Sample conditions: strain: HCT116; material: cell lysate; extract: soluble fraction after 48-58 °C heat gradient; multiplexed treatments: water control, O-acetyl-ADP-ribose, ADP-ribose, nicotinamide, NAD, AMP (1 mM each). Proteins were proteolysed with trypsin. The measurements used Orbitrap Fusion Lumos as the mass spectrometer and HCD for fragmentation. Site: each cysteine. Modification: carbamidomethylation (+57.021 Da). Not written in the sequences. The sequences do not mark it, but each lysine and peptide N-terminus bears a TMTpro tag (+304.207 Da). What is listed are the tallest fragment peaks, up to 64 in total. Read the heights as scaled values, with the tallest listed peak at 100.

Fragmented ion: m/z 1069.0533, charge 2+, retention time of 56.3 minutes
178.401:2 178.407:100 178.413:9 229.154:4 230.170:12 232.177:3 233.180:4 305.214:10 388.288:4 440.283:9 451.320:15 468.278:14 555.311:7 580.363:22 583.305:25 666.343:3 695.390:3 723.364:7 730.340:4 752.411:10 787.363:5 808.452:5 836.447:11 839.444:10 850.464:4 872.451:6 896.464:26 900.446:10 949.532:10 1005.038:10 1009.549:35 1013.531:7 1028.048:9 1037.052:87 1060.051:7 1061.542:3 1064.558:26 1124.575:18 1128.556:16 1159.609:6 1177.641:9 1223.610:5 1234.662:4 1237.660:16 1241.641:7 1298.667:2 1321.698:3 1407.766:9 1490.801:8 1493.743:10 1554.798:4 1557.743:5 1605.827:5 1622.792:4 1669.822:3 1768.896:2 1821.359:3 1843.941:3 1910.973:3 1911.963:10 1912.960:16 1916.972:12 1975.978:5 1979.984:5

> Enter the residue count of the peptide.
14 residues.

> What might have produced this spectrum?
YDM(+15.99)GILDLGSGDEK [firm]

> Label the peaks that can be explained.
m/z 305.214: cleaved tag
m/z 440.283: a1
m/z 451.320: y1
m/z 468.278: b1
m/z 555.311: a2
m/z 580.363: y2
m/z 583.305: b2
m/z 666.343: b3-CH4SO
m/z 695.390: y3
m/z 723.364: b4-CH4SO
m/z 730.340: b3
m/z 752.411: y4
m/z 787.363: b4
m/z 836.447: b5-CH4SO
m/z 839.444: y5
m/z 872.451: a5
m/z 896.464: y6
m/z 900.446: b5
m/z 949.532: b6-CH4SO
m/z 1009.549: y7
m/z 1013.531: b6
m/z 1037.052: prec-CH4SO++
m/z 1060.051: prec-H2O++
m/z 1064.558: b7-CH4SO
m/z 1124.575: y8
m/z 1128.556: b7
m/z 1177.641: b8-CH4SO
m/z 1234.662: b9-CH4SO
m/z 1237.660: y9
m/z 1241.641: b8
m/z 1298.667: b9
m/z 1321.698: b10-CH4SO
m/z 1407.766: y11
m/z 1490.801: y12-CH4SO
m/z 1493.743: b12-CH4SO
m/z 1554.798: y12
m/z 1557.743: b12
m/z 1605.827: y13-CH4SO
m/z 1622.792: b13-CH4SO
m/z 1669.822: y13

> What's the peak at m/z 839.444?
The ion observed at m/z 839.444 is y5. It represents the last 5 residues (SGDEK), charge 1+.

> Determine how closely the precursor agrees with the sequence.
m/z calculated: 1069.0526. Resulting error: +0.7 ppm.

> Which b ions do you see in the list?
b1, b2, b3, b4, b5, b6, b7, b8, b9 and b12.